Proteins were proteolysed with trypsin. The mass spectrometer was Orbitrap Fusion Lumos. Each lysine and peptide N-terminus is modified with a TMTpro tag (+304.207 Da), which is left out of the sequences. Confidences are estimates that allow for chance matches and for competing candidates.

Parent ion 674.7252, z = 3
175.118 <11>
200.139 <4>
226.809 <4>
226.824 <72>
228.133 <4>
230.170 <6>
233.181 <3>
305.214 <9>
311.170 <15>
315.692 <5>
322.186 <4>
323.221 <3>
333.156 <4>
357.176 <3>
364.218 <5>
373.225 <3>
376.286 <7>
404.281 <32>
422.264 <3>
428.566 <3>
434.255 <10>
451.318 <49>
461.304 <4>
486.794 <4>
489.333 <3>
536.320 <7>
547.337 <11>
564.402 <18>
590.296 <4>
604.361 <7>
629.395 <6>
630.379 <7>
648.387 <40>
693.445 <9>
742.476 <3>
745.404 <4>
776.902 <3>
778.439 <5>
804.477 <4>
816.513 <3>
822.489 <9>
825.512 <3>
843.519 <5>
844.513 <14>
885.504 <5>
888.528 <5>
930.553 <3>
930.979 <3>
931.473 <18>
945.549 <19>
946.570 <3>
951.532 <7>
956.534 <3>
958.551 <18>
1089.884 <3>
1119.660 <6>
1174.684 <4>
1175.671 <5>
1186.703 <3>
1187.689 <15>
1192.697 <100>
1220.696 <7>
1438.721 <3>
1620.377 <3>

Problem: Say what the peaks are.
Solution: 305.214 -> cleaved tag, 311.170 -> internal-PVN, 357.176 -> internal-NIE, 434.255 -> b1, 451.318 -> y1, 547.337 -> b2, 564.402 -> y2, 630.379 -> b3-H2O, 648.387 -> b3, 693.445 -> y3, 804.477 -> y4-H2O, 816.513 -> a5, 822.489 -> y4, 844.513 -> b5, 930.553 -> a6, 951.532 -> y5, 958.551 -> b6

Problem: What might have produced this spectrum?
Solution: {"EITPVNIEEELK": 0.99}
Likely interfering peptide: VGPALTFALR, charge 2, m/z 674.92; its peaks: 175.118 -> y1, 461.304 -> b2, 629.395 -> b4, 742.476 -> b5, 843.519 -> b6, 888.528 -> y8, 945.549 -> y9